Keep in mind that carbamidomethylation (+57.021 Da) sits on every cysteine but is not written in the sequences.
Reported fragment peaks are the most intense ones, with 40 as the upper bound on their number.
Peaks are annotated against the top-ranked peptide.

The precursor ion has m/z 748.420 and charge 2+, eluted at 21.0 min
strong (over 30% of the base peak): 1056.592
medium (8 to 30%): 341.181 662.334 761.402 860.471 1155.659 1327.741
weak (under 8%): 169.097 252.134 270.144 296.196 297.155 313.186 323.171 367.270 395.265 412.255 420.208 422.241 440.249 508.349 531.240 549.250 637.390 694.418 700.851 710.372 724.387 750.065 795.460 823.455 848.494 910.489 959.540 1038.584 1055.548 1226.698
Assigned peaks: y10 1056.592, b4 341.181, y6 662.334, y7 761.402, y11 1155.659, y8 860.471, y13 1327.741, b4-H2O 323.171, internal VPVV 395.265, y5 549.250, y12 1226.698, y10-H2O 1038.584, a5 412.255, internal PVVVIE 637.390, b5 440.249, b3 270.144, internal PVVVI 508.349, internal VPV 296.196, y4 420.208, y9 959.540, b5-H2O 422.241, b3-H2O 252.134, y5-H2O 531.240, a4 313.186, b2 169.097
Best candidate: PATAVPVVVIEGESK (firm, 99%)
Formula: C67H114N16O22
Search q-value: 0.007
From protein: Exostosin-1 (EXT1, Q16394)
Species: Homo sapiens
Termini: one end was not made by the enzyme

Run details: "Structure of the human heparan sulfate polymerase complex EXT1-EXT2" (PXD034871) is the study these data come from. Taxonomy: Homo sapiens. Experimental condition: strain: FreeStyle 293-F; material: purified recombinant protein complex (EXT1-EXT2); genotype: co-expression of N-terminally truncated EXT1 and EXT2 (His-tagged, secreted); extract: in-gel trypsin digest. The digest was prepared with trypsin. Source instrument: Q Exactive.